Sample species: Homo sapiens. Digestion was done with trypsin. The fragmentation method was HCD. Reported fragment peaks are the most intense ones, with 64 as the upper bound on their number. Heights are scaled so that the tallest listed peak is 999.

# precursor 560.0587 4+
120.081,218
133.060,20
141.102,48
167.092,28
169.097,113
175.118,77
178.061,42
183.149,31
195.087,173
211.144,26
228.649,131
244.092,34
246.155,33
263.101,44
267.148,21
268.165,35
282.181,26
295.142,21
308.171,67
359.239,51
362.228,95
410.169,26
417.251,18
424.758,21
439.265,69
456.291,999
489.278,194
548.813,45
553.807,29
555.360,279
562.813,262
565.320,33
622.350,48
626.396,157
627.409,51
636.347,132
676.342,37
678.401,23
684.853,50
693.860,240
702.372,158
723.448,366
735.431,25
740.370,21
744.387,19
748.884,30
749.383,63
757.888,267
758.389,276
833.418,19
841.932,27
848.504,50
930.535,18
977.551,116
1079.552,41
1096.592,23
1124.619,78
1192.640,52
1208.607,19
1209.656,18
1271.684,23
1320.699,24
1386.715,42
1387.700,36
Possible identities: {"GHLTRLGLEFFDQPAVPLAR": "near certain, 99%"}
Modifications: none | Elemental formula: C103H161N29O27 | Theoretical neutral mass: 2236.2117 Da | Precursor error: -2.7 ppm | Backbone bonds with an ion: 17 of 19 | Neutral mass: 2236.206 Da | Order not shown by the fragments: G1-H2, T4-R5
Labelled peaks: 175.118: y_1 | 246.155: y_2 | 359.239: y_3 | 456.291: y_4 | 228.649: y_4 2+ | 555.360: y_5 | 626.396: y_6 | 723.448: y_7 | 362.228: y_7 2+ | 195.087: b_2 | 308.171: b_3 | 565.320: b_5 | 678.401: b_6 | 735.431: b_7 | 848.504: b_8 | 424.758: b_8 2+ | 977.551: b_9 | 489.278: b_9 2+ | 1124.619: b_10 | 562.813: b_10 2+ | 1271.684: b_11 | 636.347: b_11 2+ | 1386.715: b_12 | 693.860: b_12 2+ | 757.888: b_13 2+ | 841.932: b_15 2+ | 439.265: y_4-NH3 | 553.807: b_10-H2O 2+ | 684.853: b_12-H2O 2+ | 748.884: b_13-H2O 2+ | 749.383: b_13-NH3 2+ | 833.418: b_15-NH3 2+ | 167.092: a_2 | 141.102: internal PA-CO | 169.097: internal PA | 183.149: internal PL-CO | 211.144: internal PL | 244.092: internal DQ | 263.101: internal FD | 267.148: internal FF-CO | 268.165: internal PAV | 282.181: internal PLA | 295.142: internal FF | 410.169: internal FFD | 120.081: F immonium | 758.389: b_13 2+ M+1